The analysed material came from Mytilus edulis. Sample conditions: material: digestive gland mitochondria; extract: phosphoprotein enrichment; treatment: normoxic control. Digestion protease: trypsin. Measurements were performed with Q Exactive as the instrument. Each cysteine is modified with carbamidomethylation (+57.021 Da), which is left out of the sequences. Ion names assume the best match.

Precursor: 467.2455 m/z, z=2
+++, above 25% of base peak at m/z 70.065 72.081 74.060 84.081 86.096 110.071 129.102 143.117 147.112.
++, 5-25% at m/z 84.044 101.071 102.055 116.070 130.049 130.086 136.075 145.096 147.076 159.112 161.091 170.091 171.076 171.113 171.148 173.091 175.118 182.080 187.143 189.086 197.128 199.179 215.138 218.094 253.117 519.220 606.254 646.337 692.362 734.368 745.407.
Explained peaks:
ion	m/z
y1 +K	147.112
y5	646.337
y6 +V	745.407
b2 +TS	189.086
y1-H2O	129.102
y1-NH3	130.086
b2-H2O	171.076
a1	74.060
a2	161.091
Imm-V	72.081
Imm-E-H2O	84.044
Imm-K-NH3	84.081
Imm-L/I	86.096
Imm-Q	101.071
Imm-E	102.055
Sequence: TSVEEQIK
Confidence: 90%
Modified residues: none
Formula: C39H68N10O16
Monoisotopic mass: 932.4815 Da
Intensity explained: 57%
Bonds covered: 3 of 7
Neutral mass: 932.476 Da
Residues whose order the peaks leave open: T1-S2, E4-I7